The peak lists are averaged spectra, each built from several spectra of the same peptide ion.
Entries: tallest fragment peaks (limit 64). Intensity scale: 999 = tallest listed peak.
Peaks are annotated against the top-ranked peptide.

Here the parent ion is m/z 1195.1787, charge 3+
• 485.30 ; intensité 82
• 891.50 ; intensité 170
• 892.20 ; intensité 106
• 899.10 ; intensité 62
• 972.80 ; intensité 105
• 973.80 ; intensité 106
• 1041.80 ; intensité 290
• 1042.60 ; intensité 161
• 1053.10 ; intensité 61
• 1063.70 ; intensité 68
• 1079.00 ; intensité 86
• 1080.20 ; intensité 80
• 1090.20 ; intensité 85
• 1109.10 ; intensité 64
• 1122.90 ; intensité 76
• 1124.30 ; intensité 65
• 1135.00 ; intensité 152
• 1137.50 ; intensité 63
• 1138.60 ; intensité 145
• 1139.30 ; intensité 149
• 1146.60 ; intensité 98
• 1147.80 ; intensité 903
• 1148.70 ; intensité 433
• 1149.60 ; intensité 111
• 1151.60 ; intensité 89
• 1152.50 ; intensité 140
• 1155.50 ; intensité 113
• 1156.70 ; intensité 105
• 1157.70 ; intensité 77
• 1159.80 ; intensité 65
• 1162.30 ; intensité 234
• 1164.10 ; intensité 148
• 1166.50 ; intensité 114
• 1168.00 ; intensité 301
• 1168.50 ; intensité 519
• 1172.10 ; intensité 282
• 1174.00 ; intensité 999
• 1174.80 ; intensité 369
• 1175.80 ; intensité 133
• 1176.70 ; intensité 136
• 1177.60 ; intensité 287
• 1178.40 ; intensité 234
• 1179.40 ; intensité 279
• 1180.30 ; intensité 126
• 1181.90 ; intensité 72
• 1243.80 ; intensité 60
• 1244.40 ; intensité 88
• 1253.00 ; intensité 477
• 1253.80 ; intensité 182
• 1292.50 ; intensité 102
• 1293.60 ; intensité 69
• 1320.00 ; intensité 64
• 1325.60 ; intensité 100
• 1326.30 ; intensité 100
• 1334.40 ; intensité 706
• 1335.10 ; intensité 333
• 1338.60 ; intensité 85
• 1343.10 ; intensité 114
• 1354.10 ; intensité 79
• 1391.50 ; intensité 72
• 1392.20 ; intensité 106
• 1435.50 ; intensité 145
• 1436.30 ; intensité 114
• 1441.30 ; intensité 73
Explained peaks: 1147.80 y18^2+ | 1334.40 y21^2+ | 1253.00 y20^2+ | 1041.80 y16^2+ or y8 | 891.50 y14^2+ | 1435.50 y23^2+ | 1138.60 y9-NH3 or y18-H2O^2+ | 1152.50 y27^3+ | 1155.50 y9 | 972.80 y15^2+ | 1292.50 y10 | 1146.60 b18^2+ | 1090.20 y17-H2O^2+ | 485.30 y3 | 1391.50 y22^2+ | 1293.60 y10 isotope | 1243.80 y20-H2O^2+
Likeliest peptide: EMM(ox)C(cam)FSDYPIPDHYPNFMHNSQVLEYFR 50%; else EM(ox)MC(cam)FSDYPIPDHYPNFMHNSQVLEYFR 40%
The peaks do not settle the modification site.
Source protein: Flavin-containing monooxygenase 5 (Fmo5, Q8K4C0)

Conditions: The biological material was derived from Rattus norvegicus. For these spectra the fragmentation method was CID. Expect fragment mass errors of up to 0.5 m/z.